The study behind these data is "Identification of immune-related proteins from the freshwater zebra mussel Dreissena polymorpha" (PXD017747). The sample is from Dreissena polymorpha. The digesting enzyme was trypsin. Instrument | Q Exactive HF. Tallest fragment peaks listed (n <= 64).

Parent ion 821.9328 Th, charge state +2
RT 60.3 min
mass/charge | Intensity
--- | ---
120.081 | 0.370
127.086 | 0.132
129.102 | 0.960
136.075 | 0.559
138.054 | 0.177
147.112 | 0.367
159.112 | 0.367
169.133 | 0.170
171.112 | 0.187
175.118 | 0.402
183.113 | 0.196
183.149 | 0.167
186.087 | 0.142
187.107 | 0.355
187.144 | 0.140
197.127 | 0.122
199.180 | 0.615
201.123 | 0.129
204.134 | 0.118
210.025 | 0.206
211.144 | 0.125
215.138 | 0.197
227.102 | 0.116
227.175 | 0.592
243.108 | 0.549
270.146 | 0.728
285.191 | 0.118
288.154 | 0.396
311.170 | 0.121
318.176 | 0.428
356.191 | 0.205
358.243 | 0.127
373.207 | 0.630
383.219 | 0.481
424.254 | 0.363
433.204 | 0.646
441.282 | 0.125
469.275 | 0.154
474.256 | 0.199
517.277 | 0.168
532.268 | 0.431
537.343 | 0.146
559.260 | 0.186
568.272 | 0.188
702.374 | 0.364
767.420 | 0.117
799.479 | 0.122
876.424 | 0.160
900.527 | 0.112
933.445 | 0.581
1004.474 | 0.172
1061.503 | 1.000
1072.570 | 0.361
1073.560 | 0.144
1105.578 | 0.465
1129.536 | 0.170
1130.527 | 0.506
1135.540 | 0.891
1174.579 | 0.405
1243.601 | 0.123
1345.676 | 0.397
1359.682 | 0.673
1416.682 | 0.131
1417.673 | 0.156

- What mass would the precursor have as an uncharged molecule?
  1641.851 Da, found by subtracting 1.00728 from the m/z and multiplying the difference by 2.

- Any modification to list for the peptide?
  Yes, it bears propionamide on C10.

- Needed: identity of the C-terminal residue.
  Lysine, written K.

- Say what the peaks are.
  129.102,y1-H2O
147.112,y1
186.087,internal GAG
187.107,y2-NH3
199.180,a2
204.134,y2
227.175,b2
243.108,internal GGQ
318.176,y3
356.191,internal LGGQ
433.204,y4
441.282,a5
469.275,b5
532.268,y5
702.374,y7
876.424,y8
933.445,y9
1004.474,y10
1061.503,y11
1174.579,y12
1359.682,y14
1416.682,y15

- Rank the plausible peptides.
  ILGGQLGAGC(pam)GLVDNGK
Certainty: fairly confident

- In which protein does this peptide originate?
  Reelin (DPMN_131701, A0A9D4FR46), residues 262 to 278.